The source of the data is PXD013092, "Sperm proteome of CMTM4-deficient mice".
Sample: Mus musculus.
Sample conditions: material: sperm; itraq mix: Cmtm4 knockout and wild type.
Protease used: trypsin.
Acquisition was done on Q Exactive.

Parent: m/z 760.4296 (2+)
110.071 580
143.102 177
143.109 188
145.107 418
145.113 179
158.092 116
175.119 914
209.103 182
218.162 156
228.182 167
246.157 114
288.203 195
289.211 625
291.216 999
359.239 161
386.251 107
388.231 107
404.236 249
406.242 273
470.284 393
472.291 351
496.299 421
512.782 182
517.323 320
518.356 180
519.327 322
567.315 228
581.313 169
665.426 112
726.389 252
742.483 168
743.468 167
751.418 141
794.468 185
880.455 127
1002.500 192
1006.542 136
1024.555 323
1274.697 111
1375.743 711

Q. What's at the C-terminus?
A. Arginine, R.

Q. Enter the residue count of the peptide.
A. 10 residues.

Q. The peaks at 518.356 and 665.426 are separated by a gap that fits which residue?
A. The residue mass of phenylalanine (F) is 147.068, which matches the gap of 147.070.

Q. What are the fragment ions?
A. y1 +R 175.119, y2 +L 288.203, y3 +A 359.239, y4 +H 496.299, y6 +TE 726.389, y8 +FE 1002.500, y9 +K[iTRAQ4plex] 1274.697, b1 +[iTRAQ4plex]-T 246.157, b2 +K[iTRAQ4plex] 518.356, b3 +F 665.426, b4 +E 794.468, b6 +TE 1024.555, b6++ 512.782, b7++ +H 581.313, y1-NH3 158.092, b6-H2O 1006.542, a1 218.162, prec-H2O++ 751.418, int(HA) 209.103, Imm-H 110.071

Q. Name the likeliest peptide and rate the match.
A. [iTRAQ4plex]-TK[iTRAQ4plex]FETEHALR (0.99)